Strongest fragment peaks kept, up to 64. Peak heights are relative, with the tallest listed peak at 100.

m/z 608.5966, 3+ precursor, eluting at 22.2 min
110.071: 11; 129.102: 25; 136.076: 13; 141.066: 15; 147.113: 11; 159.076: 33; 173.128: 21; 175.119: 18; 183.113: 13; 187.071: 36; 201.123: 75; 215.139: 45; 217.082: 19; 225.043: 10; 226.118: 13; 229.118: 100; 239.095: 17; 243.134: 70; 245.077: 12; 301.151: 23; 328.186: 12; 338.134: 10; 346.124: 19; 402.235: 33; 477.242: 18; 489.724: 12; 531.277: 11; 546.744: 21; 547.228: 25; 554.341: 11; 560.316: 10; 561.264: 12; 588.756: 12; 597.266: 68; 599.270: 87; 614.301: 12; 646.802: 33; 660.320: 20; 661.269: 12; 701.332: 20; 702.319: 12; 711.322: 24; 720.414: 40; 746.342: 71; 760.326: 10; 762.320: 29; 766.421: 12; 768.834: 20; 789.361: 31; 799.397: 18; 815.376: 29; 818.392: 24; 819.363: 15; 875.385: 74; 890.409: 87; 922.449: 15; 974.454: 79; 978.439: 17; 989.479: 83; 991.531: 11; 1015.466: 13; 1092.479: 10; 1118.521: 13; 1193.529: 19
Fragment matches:
175.119 y1
477.242 y4
614.301 y5
701.332 y6
815.376 y7
978.439 y8
489.724 y8^2
1092.479 y9
546.744 y9^2
1193.529 y10
597.266 y10^2
646.802 y11^2
711.322 y12^2
768.834 y13^2
819.363 y14^2
187.071 b2
588.756 y10-NH3^2
702.319 y12-H2O^2
760.326 y13-NH3^2
159.076 a2
346.124 internal ETD
110.071 immonium H
136.076 immonium Y
Best hit: GETDEVTNYNSHSSQR
Confidence in the match: 99%
Other candidates: nothing close
Elemental formula: C72H110N24O32; Calculated mass: 1822.7718 Da; Mass error: -2.1 ppm; Explained intensity: 27%; Backbone bonds with an ion: 12 of 15; Species: Mus musculus; Measured neutral mass: 1822.768 Da; Order not shown by the fragments: G1-E2, S13-Q15
Likely interfering peptide: VEVTEEEPASK (2+), giving y1 147.113, b2 229.118, b3 328.186, y4 402.235, y5 531.277, y6 660.320, y7 789.361, y8 890.409, y9 989.479, y10 1118.521

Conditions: Biological source: Mus musculus. Sample details: strain: Min6; material: pancreatic beta cell line cells; treatment: anti-Flag pull-down; extract: Flag immunoprecipitation eluate. enzyme=trypsin. Instrument: Orbitrap Fusion Lumos, HCD.